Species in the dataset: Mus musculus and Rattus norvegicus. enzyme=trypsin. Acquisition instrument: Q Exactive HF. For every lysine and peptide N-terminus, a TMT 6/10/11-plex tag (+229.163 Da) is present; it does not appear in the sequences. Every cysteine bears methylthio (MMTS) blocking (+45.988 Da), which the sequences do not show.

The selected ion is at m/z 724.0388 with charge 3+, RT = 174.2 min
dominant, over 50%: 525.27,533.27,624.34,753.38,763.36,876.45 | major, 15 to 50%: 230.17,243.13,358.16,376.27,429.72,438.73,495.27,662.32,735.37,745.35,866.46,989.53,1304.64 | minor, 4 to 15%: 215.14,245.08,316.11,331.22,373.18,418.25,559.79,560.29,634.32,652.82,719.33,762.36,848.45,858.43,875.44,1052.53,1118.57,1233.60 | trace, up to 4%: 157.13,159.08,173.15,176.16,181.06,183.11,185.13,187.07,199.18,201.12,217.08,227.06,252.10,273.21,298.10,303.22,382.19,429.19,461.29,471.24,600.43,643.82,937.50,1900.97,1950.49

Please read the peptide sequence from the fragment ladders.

The neutral mass is 2169.095 Da for the 3+ precursor at m/z 724.0388.

Start at 19.018 (water plus a proton) and follow the y series from the C-terminus:
y1 376.27: +357.25 = K(+229.16)
y2 525.27: +149.00 = C(+45.99)
y3 624.34: +99.07 = V
y4 753.38: +129.04 = E
y5 866.46: +113.08 = L/I
y6 937.50: +71.04 = A
y7 1052.53: +115.03 = D
Remaining mass between the last y ion and MH+: 1117.57 = an unread stretch

b series, read from the N-terminus, beginning at a proton (1.007):
b1 331.22: +330.21 = T with the terminal +229.16
b2 418.25: +87.03 = S
b3 533.27: +115.02 = D
b4 662.32: +129.05 = E
b5 763.36: +101.04 = T
b6 876.45: +113.09 = L/I
b7 989.53: +113.08 = L/I
b8 1118.57: +129.04 = E
b9 1233.60: +115.03 = D
b10 1304.64: +71.04 = A

The spectrum matches TSDETLLEDAIEVCK, whose calculated mass is 2169.095 Da. Caveat: nothing in these steps tells L from I.

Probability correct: 99%
Fragment annotation: 157.13 is int AI-CO, 159.08 is int DA-CO, 185.13 is int AI, 187.07 is int DA, 215.14 is int TL, 217.08 is int DE-CO, 227.06 is int DE-H2O, 230.17 is intact tag, 243.13 is int LE, 245.08 is int DE, 298.10 is int EDA-H2O, 303.22 is a1, 316.11 is int EDA, 331.22 is b1, 358.16 is int LED, 376.27 is y1, 418.25 is b2, 429.19 is int LEDA, 471.24 is int LLED, 525.27 is y2, 533.27 is b3, 624.34 is y3, 634.32 is a4, 662.32 is b4, 735.37 is y4-H2O, 745.35 is b5-H2O, 753.38 is y4, 763.36 is b5, 848.45 is y5-H2O, 858.43 is b6-H2O, 866.46 is y5, 876.45 is b6, 937.50 is y6, 989.53 is b7, 1052.53 is y7, 1118.57 is b8, 1233.60 is b9, 1304.64 is b10